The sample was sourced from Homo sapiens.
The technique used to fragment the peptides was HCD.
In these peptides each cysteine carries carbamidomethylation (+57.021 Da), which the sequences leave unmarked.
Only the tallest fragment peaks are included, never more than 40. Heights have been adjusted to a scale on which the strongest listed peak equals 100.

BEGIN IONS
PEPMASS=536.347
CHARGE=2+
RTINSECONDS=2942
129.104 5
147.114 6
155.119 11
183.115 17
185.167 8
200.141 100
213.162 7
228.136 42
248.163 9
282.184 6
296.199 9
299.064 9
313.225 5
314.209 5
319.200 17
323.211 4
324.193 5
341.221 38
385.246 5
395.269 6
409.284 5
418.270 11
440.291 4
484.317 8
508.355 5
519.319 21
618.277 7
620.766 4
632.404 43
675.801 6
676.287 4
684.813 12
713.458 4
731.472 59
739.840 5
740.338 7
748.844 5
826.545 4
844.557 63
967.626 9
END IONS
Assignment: NLLVLTVATK
Match probability: 99%
Share of listed intensity explained: 79% | Order not shown by the fragments: N1-L2
Assigned peaks: 147.11 [y1 +K], 248.16 [y2 +T], 319.20 [y3 +A], 418.27 [y4 +V], 519.32 [y5 +T], 632.40 [y6 +L], 731.47 [y7 +V], 844.56 [y8 +L], 228.14 [b2 +NL], 341.22 [b3 +L], 440.29 [b4 +V], 129.10 [y1-H2O], 713.46 [y7-H2O], 826.55 [y8-H2O], 323.21 [b3-H2O], 324.19 [b3-NH3], 200.14 [a2], 313.23 [a3], 185.17 [LV-CO internal], 213.16 [LV internal], 296.20 [VLT-H2O internal], 314.21 [VLT internal], 385.25 [LTVA internal]